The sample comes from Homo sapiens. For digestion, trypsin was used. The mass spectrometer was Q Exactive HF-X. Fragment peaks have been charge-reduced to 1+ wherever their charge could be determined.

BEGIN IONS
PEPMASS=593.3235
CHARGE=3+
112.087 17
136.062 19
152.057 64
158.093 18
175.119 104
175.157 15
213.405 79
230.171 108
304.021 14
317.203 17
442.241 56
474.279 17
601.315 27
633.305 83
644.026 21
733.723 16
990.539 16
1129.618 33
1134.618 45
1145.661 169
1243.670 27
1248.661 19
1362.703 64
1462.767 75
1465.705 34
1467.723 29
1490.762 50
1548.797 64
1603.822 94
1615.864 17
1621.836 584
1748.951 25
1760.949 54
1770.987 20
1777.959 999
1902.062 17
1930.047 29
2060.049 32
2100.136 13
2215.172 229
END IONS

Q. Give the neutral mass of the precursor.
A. Neutral mass = 3 × (m/z − 1.00728) = 1776.949 Da.

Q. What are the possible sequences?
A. [TMT6plex]-SGSGN[Deamidated]SGK[TMT6plex]GGNQLR (firm)

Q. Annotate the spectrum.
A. immonium R-NH3 (112.087), y1-NH3 (158.093), y1 (175.119), tag ion (230.171), b1 (317.203), b5 (633.305), b8 (1134.618), y9 (1145.661), y10-NH3 (1243.670), b10 (1248.661), b11 (1362.703), a12 (1462.767), b12 (1490.762), prec (1777.959)

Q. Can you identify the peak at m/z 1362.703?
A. The identity of the m/z 1362.703 peak is b11: the first 11 residues (SGSGNSGKGGN), charge 1+.

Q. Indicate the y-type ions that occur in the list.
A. y1 and y9.

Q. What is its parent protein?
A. ATP-dependent clpX-like chaperone, mitochondrial (CLPX, O76031), residues 91 to 104.

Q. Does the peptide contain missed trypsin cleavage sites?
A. The sequence shows 1: after K8.